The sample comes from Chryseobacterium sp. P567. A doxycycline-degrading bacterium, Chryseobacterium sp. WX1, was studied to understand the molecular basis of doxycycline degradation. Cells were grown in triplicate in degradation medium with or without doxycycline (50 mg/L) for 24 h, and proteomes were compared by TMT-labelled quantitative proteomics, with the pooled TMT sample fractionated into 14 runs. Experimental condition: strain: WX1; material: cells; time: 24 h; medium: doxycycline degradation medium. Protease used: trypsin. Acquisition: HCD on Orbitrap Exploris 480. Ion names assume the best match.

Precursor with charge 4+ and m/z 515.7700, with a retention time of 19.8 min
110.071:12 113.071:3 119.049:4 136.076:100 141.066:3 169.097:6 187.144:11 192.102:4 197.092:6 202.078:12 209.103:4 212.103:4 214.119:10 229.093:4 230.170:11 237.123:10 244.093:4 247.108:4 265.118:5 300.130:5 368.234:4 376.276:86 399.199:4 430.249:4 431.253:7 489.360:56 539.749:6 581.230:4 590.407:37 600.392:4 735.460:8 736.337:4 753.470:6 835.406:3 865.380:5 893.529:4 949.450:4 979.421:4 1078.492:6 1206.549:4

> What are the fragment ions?
376.276 y1 | 489.360 y2 | 590.407 y3 | 753.470 y4 | 214.119 b2 | 399.199 b4 | 835.406 b8 | 949.450 b9 | 1078.492 b10 | 539.749 b10^2 | 1206.549 b12 | 735.460 y4-H2O | 368.234 y4-H2O^2 | 893.529 y6-H2O | 197.092 b2-NH3 | 209.103 HA internal | 229.093 NN internal | 237.123 TY-CO internal | 244.093 EN internal | 247.108 TY-H2O internal | 265.118 TY internal | 300.130 NNA internal | 110.071 imm(H) | 136.076 imm(Y) | 230.170 tag ion

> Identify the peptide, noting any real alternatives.
VNNAVHAENEAGTYTLK[TMT6plex]
Confidence in the match: near certain

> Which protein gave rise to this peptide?
Outer membrane protein assembly factor BamA (bamA, A0A411DNP8, Chryseobacterium indologenes), residues 29 to 45.

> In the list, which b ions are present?
b2, b4, b8, b9, b10 and b12.